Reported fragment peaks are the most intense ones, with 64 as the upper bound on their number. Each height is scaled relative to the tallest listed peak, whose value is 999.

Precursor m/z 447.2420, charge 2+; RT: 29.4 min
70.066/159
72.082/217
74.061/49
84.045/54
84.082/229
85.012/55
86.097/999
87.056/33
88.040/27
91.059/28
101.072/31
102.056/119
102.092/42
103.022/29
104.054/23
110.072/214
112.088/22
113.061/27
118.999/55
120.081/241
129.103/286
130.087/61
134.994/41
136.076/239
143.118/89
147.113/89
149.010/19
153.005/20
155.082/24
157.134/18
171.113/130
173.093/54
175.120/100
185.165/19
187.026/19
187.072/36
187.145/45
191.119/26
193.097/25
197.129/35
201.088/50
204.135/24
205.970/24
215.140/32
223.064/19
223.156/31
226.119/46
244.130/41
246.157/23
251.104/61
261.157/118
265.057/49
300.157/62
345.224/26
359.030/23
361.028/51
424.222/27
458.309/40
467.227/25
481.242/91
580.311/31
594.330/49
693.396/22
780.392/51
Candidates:
1. LGELGYNK (secure, 99%)
Mods: none; Elemental formula: C40H64N10O13; Precursor error: +4.5 ppm; Explained intensity: 56%; Protein's organism: Kuenenia stuttgartiensis; Neutral mass: 892.469 Da; Residues the ladder does not order: none
Marked peaks: 84.05 is imm(E-18), 84.08 is imm(K-17), 86.10 is imm(L/I), 87.06 is imm(N), 102.06 is imm(E), 129.10 is y1-18, 130.09 is y1-17, 136.08 is imm(Y), 143.12 is a2, 147.11 is y1, 171.11 is b2, 187.07 is int(GE), 244.13 is y2-17, 261.16 is y2, 300.16 is b3, 424.22 is y3, 481.24 is y4, 594.33 is y5, 780.39 is y7

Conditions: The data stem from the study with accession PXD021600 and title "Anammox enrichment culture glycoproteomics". Species listed for the study: Candidatus Kuenenia stuttgartensis and Candidatus Brocadia sapporoensis. Protease: trypsin. Note that the data were acquired on Q Exactive with HCD fragmentation.